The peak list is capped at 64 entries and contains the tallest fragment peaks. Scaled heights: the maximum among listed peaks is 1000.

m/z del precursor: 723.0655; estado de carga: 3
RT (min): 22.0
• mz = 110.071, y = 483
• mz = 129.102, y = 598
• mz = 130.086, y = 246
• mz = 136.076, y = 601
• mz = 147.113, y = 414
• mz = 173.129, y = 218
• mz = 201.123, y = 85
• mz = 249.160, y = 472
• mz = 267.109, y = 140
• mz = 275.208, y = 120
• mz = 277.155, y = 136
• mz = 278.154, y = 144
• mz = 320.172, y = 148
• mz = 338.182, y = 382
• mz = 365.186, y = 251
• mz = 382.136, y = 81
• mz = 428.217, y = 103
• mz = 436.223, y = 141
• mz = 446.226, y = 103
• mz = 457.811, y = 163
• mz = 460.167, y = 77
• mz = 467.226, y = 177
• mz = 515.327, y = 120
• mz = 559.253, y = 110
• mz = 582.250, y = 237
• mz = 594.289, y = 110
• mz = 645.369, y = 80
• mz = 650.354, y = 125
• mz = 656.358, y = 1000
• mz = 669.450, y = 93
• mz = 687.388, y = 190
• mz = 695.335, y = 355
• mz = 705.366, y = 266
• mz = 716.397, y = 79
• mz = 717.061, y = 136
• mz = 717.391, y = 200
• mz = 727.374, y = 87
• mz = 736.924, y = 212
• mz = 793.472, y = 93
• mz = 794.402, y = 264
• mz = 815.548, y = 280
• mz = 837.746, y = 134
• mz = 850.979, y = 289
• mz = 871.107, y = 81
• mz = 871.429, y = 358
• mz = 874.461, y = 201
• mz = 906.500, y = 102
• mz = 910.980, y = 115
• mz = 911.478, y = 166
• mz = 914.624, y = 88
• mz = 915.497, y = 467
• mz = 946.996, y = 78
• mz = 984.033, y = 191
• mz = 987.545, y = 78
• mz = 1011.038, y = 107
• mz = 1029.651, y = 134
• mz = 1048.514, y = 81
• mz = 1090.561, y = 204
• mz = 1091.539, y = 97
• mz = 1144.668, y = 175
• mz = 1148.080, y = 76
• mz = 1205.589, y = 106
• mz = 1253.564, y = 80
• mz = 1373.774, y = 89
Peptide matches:
1) SLHEDIVTQDDVSIRIAKK - confident, 99%
Calculated mass: 2166.1644 Da
Backbone bonds with an ion: 13 of 18
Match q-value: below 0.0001
Source protein: Transcriptional regulator, DeoR family (Amuc_0468, B2UNT6)
Position in protein: 64-82
Neutral mass: 2166.175 Da
Matched peaks: y17+++ (656.358); y1-H2O (129.102); immonium H (110.071); y16++ (915.497); y1 (147.113); b3 (338.182); b6 (695.335); y15++ (850.979); y7 (815.548); b7 (794.402); y1-NH3 (130.086); b5 (582.250); a2 (173.129); y13++ (736.924); parent-NH3+++ (717.391); y17++ (984.033); y12++ (687.388); b4 (467.226); y10 (1144.668); b16++ (911.478); y8++ (457.811); b3-H2O (320.172); internal HE (267.109); parent-H2O+++ (717.061); y9 (1029.651); y2 (275.208); y9++ (515.327); b18++ (1011.038); y16-H2O++ (906.500); y14++ (793.472); y12 (1373.774); y8 (914.624); b2 (201.123); internal HED (382.136); b11 (1253.564); b17++ (946.996); internal TQDD (460.167)

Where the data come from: Organism(s): Akkermansia muciniphila ATCC BAA-835. Recorded for this sample: strain: MucT (ATCC BAA-835); material: cells; medium: basal medium; treatment: vehicle control; time: 21 h. Cleavage enzyme: trypsin. The spectra come from Orbitrap Exploris 480, and fragmentation was by HCD.